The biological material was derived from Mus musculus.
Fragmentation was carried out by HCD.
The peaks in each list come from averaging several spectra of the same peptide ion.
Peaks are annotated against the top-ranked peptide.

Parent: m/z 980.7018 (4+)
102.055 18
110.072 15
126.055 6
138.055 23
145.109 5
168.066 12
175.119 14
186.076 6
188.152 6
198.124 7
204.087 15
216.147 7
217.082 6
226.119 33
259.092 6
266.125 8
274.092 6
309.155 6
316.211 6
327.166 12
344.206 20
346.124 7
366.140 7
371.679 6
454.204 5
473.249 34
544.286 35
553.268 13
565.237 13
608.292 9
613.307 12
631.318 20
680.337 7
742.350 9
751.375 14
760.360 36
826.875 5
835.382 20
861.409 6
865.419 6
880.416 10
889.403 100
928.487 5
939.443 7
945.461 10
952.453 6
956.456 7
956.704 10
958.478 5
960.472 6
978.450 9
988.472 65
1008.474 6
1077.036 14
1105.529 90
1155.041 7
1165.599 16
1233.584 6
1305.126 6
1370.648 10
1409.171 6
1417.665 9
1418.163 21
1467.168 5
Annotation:
889.403 b8
1105.529 y9
988.472 b9
760.360 b7
544.286 b5
473.249 b4
226.119 y3^2
835.382 y14^2
344.206 b3
631.318 b6
102.055 imm E
110.072 imm H
751.375 y6
175.119 y1
1077.036 b21-98^2
565.237 int. PSDHQ
553.268 y9^2
327.166 int. PQT
613.307 b6-18
1370.648 y11
880.416 y7
742.350 b7-18
608.292 y10-18^2
266.125 int. HQ
216.147 b1
680.337 y5
346.124 int. SEE
1233.584 y10
960.472 a9
217.082 int. SE
861.409 a8
316.211 a3
259.092 int. EE
309.155 int. PQT-18
1008.474 y8
188.152 a1
1305.126 y24-98^2
958.478 b18^2
145.109 intact tag
826.875 y14-17^2
Candidates, best first:
  (+144.10)-AGAEASEEVPQTSLSSARPGT(+79.97)PSDHQPQEATQFER	leaning
  (+144.10)-AGAEASEEVPQTS(+79.97)LSSARPGTPSDHQPQEATQFER	doubtful
  (+144.10)-AGAEASEEVPQTSLS(+79.97)SARPGTPSDHQPQEATQFER	doubtful
  (+144.10)-AGAEASEEVPQTSLSS(+79.97)ARPGTPSDHQPQEATQFER	doubtful
Organism: Mus musculus